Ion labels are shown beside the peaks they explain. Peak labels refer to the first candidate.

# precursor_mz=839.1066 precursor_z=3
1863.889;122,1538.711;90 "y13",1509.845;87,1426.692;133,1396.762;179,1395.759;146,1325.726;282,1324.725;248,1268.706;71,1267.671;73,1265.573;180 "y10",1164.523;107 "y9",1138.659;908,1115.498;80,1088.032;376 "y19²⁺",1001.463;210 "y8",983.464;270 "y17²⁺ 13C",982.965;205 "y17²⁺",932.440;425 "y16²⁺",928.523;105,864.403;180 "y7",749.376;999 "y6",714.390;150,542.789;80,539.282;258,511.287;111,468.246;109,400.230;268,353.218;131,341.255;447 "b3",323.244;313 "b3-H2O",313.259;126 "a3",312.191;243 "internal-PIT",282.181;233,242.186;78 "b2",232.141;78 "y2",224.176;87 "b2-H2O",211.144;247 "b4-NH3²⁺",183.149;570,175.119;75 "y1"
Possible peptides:
1) KLVPITPIDSSVTYHDPC(+57.02)FLGR 99%
Modifications: carbamidomethylation on C18
Calculated monoisotopic mass: 2514.2941 Da
Precursor mass error: +1.5 ppm
Matched intensity: 52%
Bond coverage: 12 of 21
Species: Frankia alni
Neutral mass: 2514.298 Da
Apparently also in the isolation window: APLAGEPLTISNIPAGR [z=2] - b3 = 282.181; b4 = 353.218; y4 = 400.230; b6 = 539.282; y7 = 714.390; y9 = 928.523; y11 = 1138.659; y13 = 1324.725; y14 = 1395.759

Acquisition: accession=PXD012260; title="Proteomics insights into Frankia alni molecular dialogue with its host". The analysed material came from Frankia alni ACN14a. The sample: strain: ACN14a. Digestion: trypsin. The mass spectrometer used for acquisition was Q Exactive.